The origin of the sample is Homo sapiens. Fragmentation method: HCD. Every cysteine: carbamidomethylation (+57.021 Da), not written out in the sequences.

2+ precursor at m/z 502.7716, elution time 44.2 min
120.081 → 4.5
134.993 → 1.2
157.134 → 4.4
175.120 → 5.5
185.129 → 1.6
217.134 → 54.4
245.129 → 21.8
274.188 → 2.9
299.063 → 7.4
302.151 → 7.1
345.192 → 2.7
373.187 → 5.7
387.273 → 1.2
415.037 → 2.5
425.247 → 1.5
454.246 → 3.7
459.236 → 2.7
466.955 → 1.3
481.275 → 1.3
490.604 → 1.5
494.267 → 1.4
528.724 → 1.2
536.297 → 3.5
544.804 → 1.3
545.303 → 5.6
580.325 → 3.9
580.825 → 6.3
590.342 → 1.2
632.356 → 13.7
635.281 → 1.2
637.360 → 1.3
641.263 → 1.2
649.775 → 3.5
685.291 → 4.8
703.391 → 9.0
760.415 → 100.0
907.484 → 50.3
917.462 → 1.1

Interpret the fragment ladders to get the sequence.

The precursor has m/z 502.7716 and charge 2+, which gives a neutral mass of 1003.529 Da.

From the C-terminus, the y series, with water plus one proton (19.018) as its origin:
y1 175.120: +156.102 = R
y2 274.188: +99.068 = V
y3 387.273: +113.085 = L/I
y5 632.356: +245.083 = a mass that would fit M + N
y6 703.391: +71.035 = A
y7 760.415: +57.024 = G
y8 907.484: +147.069 = F
From the last y ion to the intact peptide (MH+): 97.05 = P

b ladder, starting at 1.007 for a proton, read from the N-terminus:
b2 245.129: +244.122 = a mass that would fit F + P, or L/I + M
b3 302.151: +57.022 = G
b4 373.187: +71.036 = A

So far the sequence reads PFGA[245.083]LVR, with masses in place of the unread parts. L stands for leucine or isoleucine, which have the same mass.

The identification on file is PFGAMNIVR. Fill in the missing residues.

MN weighs 245.083, for the gap of 245.083.
Its calculated mass is 1003.527 Da, and the precursor gives 1003.529.

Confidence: 99%
What each peak is:
m/z 760.415: y7
m/z 217.134: a2
m/z 907.484: y8
m/z 245.129: b2
m/z 632.356: y5
m/z 703.391: y6
m/z 302.151: b3
m/z 373.187: b4
m/z 175.120: y1
m/z 120.081: imm. F
m/z 454.246: y8^2
m/z 274.188: y2
m/z 345.192: a4
m/z 387.273: y3